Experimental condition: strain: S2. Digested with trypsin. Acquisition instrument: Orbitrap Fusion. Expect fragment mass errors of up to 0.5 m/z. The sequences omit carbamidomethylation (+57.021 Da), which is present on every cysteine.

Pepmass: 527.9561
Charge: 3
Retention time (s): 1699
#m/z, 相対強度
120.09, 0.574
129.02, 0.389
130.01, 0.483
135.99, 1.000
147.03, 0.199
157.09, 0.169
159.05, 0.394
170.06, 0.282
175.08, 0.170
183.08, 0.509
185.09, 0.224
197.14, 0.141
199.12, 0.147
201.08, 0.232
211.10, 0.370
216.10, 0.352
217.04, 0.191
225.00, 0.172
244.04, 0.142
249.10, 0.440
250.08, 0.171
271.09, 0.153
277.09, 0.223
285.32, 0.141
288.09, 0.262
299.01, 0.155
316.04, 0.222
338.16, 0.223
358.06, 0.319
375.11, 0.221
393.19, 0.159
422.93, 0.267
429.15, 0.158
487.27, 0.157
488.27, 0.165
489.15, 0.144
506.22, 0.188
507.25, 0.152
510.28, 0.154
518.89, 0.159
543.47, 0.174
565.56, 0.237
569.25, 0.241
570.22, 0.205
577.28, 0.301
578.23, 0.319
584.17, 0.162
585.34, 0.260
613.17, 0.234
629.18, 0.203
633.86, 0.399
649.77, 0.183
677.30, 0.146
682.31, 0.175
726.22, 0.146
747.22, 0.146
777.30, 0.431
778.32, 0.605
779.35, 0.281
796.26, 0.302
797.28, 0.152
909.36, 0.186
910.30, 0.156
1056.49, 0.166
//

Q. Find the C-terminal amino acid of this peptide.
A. The residue is arginine (R).

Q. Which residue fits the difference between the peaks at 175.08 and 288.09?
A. Peak-to-peak difference 113.01; matches leucine or isoleucine (L/I), residue mass 113.08.

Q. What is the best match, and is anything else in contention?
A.
1. WEPLFINLGHSLR [very strong]

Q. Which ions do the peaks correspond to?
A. 120.09 immonium F, 633.86 y(11)^2, 159.05 immonium W, 796.26 y(7), 288.09 y(2), 585.34 y(10)^2, 569.25 y(5), 316.04 b(2), 375.11 y(3), 909.36 y(8), 682.31 y(6), 175.08 y(1), 157.09 y(1)-H2O, 1056.49 y(9), 271.09 y(2)-NH3, 797.28 y(7) iso1, 285.32 y(5)^2

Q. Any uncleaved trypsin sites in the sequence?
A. Zero missed sites.

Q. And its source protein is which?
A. CDC16 (Cdc16, O96679, Drosophila melanogaster), residues 574 to 586.